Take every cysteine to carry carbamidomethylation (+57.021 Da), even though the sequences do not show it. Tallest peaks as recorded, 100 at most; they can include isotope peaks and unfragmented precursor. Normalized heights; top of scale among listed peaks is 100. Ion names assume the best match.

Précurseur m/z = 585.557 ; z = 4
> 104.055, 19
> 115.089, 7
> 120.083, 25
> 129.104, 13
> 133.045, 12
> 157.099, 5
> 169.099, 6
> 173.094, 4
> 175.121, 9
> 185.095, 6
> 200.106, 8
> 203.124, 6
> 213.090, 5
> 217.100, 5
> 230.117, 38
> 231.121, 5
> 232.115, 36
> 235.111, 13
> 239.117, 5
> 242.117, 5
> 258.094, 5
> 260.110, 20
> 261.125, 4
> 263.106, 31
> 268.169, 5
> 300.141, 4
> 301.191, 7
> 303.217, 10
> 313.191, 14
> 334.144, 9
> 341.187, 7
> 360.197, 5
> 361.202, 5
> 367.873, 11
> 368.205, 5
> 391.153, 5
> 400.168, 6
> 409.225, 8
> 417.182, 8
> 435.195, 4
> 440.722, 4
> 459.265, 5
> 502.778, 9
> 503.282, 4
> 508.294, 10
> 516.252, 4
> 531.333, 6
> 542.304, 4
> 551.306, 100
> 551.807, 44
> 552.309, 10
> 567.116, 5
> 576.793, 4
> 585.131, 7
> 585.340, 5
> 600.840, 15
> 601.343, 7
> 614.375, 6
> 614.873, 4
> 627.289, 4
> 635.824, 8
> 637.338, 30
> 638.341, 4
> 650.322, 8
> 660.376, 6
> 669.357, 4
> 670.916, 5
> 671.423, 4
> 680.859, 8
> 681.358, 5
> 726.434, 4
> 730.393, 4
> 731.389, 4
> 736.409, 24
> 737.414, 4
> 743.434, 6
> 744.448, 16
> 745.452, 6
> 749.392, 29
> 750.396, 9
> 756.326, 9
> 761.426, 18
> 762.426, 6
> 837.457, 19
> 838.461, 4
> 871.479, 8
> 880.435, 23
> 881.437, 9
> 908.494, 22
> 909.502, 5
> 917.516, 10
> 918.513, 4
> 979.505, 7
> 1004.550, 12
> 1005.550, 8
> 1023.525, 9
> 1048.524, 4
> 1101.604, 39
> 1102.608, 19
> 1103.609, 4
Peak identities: y1 +R (175.121), y2 +K (303.217), y4 +VE (531.333), y5 +E (660.376), y6 +T (761.426), y8 +GV (917.516), y8(2+) (459.265), y9 +S (1004.550), y9(2+) (502.778), y10 +P (1101.604), y10(2+) (551.306), y10(3+) (367.873), y11(2+) +V (600.840), y12(2+) +C (680.859), y13(2+) +V (730.393), b6 (650.322), b7 +V (749.392), b8 +M (880.435), b8(2+) (440.722), b9 +V (979.505), y10-H2O(2+) (542.304), int(PSG) (242.117), int(SKP) (313.191), int(VPSG) (341.187), int(PYV) (360.197), int(MVC) (391.153), imm. M (104.055), imm. C(cam) (133.045), y10(3+) iso1 (368.205), y9(2+) iso1 (503.282), y10(2+) iso1 (551.807), y10(2+) iso2 (552.309), y11(2+) iso1 (601.343), y12(2+) iso1 (681.358), b7 iso1 (750.396), y6 iso1 (762.426), b8 iso1 (881.437), y8 iso1 (918.513), y9 iso1 (1005.550), y10 iso1 (1102.608), y10 iso2 (1103.609)
ID: SSSKPYVMVCVPSGVTEVEKR
Confidence: secure, 99%
PTMs: only the fixed ones
Calculated monoisotopic mass: 2338.1661 Da
Backbone bonds with an ion: 13 of 20
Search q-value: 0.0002
Protein match: Cell shape-determining protein MreB (mreB, A0AAW9JX55)
Taxon: Carnobacterium maltaromaticum
Residues whose order the peaks leave open: S1-Y6, G14-V15, V18-E19
Likely also present: FDATVEVAYR, charge 2, m/z 585.80; its peaks: b2 (263.106), b3 (334.144), y3 (409.225), b4 (435.195), y4 (508.294), y5 (637.338), y6 (736.409), y7 (837.457), y8 (908.494), y9 (1023.525)

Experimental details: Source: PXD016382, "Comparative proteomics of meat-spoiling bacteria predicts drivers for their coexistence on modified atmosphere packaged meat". Protease for the digest: trypsin. MS instrument: Q Exactive HF-X | fragmentation: HCD.